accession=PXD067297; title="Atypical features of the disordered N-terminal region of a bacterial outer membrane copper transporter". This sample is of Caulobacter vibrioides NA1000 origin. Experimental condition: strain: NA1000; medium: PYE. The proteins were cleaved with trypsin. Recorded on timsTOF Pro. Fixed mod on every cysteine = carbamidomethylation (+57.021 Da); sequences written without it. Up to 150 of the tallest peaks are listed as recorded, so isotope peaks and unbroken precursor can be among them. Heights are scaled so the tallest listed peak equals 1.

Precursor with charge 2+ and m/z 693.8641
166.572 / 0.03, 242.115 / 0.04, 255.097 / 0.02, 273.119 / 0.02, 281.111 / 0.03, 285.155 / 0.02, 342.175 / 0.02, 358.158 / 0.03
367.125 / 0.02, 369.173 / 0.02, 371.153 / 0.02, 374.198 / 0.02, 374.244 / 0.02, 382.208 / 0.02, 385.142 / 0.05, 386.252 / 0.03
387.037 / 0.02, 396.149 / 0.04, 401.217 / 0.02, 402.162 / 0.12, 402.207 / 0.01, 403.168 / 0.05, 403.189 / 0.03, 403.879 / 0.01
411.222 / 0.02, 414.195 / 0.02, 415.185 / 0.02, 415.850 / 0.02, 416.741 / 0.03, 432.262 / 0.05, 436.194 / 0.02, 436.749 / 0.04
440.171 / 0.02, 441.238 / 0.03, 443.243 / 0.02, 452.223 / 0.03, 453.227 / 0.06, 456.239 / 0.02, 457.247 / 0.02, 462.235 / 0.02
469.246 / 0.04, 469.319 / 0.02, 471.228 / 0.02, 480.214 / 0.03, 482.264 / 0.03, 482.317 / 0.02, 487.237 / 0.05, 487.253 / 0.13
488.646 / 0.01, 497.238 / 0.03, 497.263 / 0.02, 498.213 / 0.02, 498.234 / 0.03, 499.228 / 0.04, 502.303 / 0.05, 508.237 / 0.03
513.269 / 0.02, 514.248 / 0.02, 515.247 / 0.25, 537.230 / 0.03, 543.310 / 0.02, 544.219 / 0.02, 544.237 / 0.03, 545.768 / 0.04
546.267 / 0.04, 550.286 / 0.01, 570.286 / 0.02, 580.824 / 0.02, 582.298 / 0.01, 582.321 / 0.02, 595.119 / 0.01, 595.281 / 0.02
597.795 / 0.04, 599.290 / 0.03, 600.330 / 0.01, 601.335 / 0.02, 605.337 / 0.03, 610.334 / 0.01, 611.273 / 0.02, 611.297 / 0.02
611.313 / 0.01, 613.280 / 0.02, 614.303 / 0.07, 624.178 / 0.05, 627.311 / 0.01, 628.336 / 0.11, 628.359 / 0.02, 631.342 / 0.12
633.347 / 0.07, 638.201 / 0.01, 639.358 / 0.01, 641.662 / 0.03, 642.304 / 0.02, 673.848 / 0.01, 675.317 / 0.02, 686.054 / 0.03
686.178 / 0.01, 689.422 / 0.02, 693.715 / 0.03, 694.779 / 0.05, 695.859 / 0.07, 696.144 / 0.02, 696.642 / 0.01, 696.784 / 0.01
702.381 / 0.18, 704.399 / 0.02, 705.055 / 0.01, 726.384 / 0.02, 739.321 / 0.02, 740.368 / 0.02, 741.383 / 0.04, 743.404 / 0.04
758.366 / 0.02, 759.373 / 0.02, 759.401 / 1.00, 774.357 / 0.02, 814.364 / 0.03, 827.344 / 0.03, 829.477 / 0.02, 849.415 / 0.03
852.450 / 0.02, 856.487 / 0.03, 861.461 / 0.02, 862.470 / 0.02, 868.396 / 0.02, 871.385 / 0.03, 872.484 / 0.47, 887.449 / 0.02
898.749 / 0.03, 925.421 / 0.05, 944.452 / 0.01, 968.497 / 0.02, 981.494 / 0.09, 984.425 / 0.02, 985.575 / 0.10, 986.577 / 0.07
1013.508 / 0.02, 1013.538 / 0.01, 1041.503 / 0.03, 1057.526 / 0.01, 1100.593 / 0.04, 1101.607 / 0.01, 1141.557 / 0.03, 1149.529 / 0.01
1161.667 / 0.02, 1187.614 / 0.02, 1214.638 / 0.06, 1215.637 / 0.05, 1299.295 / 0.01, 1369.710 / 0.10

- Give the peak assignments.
  * 759.401 = y9
* 872.484 = y10
* 515.247 = b5
* 702.381 = y8
* 487.253 = a5
* 402.162 = b4
* 631.342 = y7
* 628.336 = b6
* 985.575 = y11
* 986.577 = y11 M+1
* 614.303 = y7-NH3
* 1214.638 = y13
* 1215.637 = y13 M+1
* 385.142 = b4-NH3
* 403.168 = b4 M+1
* 502.303 = y6
* 436.749 = y10^2
* 1100.593 = y12
* 741.383 = y9-H2O
* 1141.557 = b13
* 497.238 = b5-H2O
* 611.297 = b6-NH3
* 498.213 = b5-NH3
* 1013.508 = b11
* 285.155 = int GGAV
* 374.244 = y4
* 868.396 = b9-NH3

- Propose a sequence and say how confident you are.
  {"TANDLIGAEAGGAVK": "99%"}

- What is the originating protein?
  Glycerol-3-phosphate dehydrogenase [NAD(P)+] (gpsA, P58141), residues 176 to 190.

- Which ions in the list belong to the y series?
  y4, y6, y7, y8, y9, y10, y11, y12 and y13.

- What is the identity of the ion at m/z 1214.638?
  You are looking at y13 at m/z 1214.638, which corresponds to the last 13 residues (NDLIGAEAGGAVK), charge 1+.